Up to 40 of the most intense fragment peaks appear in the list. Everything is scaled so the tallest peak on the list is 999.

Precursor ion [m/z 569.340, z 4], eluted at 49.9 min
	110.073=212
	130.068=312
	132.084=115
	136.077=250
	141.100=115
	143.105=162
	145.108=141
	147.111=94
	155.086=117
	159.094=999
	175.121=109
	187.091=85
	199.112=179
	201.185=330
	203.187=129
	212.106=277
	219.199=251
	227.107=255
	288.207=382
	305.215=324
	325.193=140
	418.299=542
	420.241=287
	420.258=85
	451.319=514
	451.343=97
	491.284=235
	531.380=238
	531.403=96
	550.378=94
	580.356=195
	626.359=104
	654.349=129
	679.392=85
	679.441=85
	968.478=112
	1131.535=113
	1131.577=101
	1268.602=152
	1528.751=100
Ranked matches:
1) (+304.21)-ILPN(+0.98)GTAWIPNLVEK(+304.21) (confidence 0.50)
2) (+304.21)-LLVFQDYIRELEK(+304.21) (confidence 0.15)
3) (+304.21)-ILPNGTAWIPN(+0.98)LVEK(+304.21) (confidence 0.05)
Ions assigned, assuming the first:
	110.073=212 (unassigned)
	130.068=312 (unassigned)
	132.084=115 (unassigned)
	136.077=250 (unassigned)
	141.100=115 (unassigned)
	143.105=162 (unassigned)
	145.108=141 (unassigned)
	147.111=94 (unassigned)
	155.086=117 (unassigned)
	159.094=999 (Imm-W)
	175.121=109 (unassigned)
	187.091=85 (unassigned)
	199.112=179 (unassigned)
	201.185=330 (unassigned)
	203.187=129 (unassigned)
	212.106=277 (unassigned)
	219.199=251 (unassigned)
	227.107=255 (unassigned)
	288.207=382 (unassigned)
	305.215=324 (whole tag)
	325.193=140 (unassigned)
	418.299=542 (b1)
	420.241=287 (unassigned)
	420.258=85 (unassigned)
	451.319=514 (y1)
	451.343=97 (unassigned)
	491.284=235 (unassigned)
	531.380=238 (b2)
	531.403=96 (unassigned)
	550.378=94 (unassigned)
	580.356=195 (y2)
	626.359=104 (unassigned)
	654.349=129 (unassigned)
	679.392=85 (unassigned)
	679.441=85 (y3)
	968.478=112 (unassigned)
	1131.535=113 (unassigned)
	1131.577=101 (unassigned)
	1268.602=152 (unassigned)
	1528.751=100 (unassigned)

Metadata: Derived from Arachis hypogaea. Sample details: run type: fraction series; material: shell; extract: high-pH reversed-phase peptide fraction; itraq channels: mixed treatment conditions. The proteins were cleaved with trypsin. Data acquired on TripleTOF 5600.